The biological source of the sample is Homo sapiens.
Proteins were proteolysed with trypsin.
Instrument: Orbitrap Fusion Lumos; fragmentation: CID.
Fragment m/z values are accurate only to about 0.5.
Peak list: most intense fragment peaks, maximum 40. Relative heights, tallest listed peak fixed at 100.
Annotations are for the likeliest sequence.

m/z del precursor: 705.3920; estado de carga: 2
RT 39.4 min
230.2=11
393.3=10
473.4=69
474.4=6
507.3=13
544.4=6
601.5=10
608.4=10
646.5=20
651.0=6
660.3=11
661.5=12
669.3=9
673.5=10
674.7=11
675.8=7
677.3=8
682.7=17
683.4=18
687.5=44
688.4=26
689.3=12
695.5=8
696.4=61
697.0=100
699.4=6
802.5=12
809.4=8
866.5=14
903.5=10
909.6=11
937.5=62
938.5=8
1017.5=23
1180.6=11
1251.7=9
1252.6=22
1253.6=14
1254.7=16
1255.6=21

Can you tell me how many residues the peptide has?
A total of 9 residues.

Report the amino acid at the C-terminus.
Lysine, K.

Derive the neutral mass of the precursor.
Applying (m/z − 1.00728) × 2 yields 1408.769 Da.

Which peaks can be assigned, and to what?
473.4 -> y2 +PK(tmt), 544.4 -> y3 +A, 601.5 -> y4 +G, 802.5 -> y6 +SN, 903.5 -> y7 +T, 1017.5 -> y8 +N, 393.3 -> b1 +(tmt)-Y, 507.3 -> b2 +N, 608.4 -> b3 +T, 809.4 -> b5 +SN, 866.5 -> b6 +G, 937.5 -> b7 +A, 677.3 -> b4-H2O, 696.4 -> precursor-H2O 2+, 474.4 -> y2 iso1, 938.5 -> b7 iso1

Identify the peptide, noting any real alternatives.
(tmt)-YNTSNGAPK(tmt) - 99%

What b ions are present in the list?
b1, b2, b3, b5, b6 and b7.

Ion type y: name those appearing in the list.
y2, y3, y4, y6, y7 and y8.

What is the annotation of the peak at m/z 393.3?
The signal at m/z 393.3 is annotated b1: the first residue (Y), charge 1+.